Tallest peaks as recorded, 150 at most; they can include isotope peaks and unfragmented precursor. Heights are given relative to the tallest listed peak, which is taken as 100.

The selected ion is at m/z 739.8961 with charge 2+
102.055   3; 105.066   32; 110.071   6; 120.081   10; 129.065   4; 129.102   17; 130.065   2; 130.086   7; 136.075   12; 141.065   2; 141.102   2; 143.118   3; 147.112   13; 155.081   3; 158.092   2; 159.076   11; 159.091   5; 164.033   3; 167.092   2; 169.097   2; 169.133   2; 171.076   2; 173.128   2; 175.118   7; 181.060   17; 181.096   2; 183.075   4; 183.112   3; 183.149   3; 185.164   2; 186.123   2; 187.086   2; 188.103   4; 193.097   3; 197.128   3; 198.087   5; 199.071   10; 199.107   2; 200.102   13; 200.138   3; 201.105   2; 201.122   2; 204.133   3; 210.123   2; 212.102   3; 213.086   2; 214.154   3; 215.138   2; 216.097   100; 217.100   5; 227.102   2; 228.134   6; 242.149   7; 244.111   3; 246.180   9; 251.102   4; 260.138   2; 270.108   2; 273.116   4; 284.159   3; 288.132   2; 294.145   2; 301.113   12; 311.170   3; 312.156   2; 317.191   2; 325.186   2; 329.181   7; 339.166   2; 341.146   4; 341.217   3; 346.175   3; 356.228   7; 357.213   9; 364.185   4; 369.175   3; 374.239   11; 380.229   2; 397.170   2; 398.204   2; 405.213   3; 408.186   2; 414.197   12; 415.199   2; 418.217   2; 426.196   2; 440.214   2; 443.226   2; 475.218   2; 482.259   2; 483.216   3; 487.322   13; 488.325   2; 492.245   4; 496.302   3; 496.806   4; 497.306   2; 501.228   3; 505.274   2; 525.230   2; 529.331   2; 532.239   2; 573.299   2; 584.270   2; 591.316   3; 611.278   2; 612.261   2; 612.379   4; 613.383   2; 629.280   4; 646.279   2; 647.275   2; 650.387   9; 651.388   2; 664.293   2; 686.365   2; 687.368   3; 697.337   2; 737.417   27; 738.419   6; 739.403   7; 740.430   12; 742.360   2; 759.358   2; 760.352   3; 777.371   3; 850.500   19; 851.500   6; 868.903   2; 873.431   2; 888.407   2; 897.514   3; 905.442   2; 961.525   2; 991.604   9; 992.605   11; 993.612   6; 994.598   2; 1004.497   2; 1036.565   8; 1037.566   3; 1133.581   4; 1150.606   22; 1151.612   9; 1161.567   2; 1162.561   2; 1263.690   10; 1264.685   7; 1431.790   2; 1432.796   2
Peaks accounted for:
147.11 y1 +K
246.18 y2 +V
374.24 y3 +Q
487.32 y4 +L
650.39 y5 +Y
737.42 y6 +S
850.50 y7 +L
1036.57 y8 +E[+57.0215]
1150.61 y9 +N
1263.69 y10 +I
216.10 b2 +SQ
329.18 b3 +I
443.23 b4 +N
129.10 y1-H2O
130.09 y1-NH3
356.23 y3-H2O
357.21 y3-NH3
1133.58 y9-NH3
687.37 y11-H2O++
198.09 b2-H2O
199.07 b2-NH3
311.17 b3-H2O
312.16 b3-NH3
426.20 b4-NH3
611.28 b5-H2O
612.26 b5-NH3
188.10 a2
173.13 int. LS-CO
183.11 int. LS-H2O
200.14 int. IN-CO
201.12 int. LS
214.15 int. QI-CO
228.13 int. IN
242.15 int. QI
251.10 int. SY
273.12 int. NE[+57.0215]-CO
301.11 int. NE[+57.0215]
341.22 int. LQV
346.18 int. LSY-H2O
364.19 int. LSY
405.21 int. YLQ
414.20 int. INE[+57.0215]
492.25 int. SYLQ
501.23 int. NE[+57.0215]LS
136.08 imm(Y)
217.10 b2 isotope
415.20 int. INE[+57.0215] isotope
488.33 y4 isotope
651.39 y5 isotope
738.42 y6 isotope
851.50 y7 isotope
1037.57 y8 isotope
1151.61 y9 isotope
1264.69 y10 isotope
Suggested sequence: SQINE[+57.0215]LSYLQVK [0.90]
Modified residues: carbamidomethylation on E5 | Elemental formula: C65H107N17O22 | Monoisotopic mass: 1477.7777 Da | Precursor error: -0.0 ppm | Explained intensity: 58% | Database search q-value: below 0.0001

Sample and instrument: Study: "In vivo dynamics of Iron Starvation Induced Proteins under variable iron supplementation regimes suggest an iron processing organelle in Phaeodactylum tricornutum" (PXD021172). Derived from Phaeodactylum tricornutum. Experimental condition: material: cells. Digest: trypsin. Acquisition was done on Q Exactive Plus.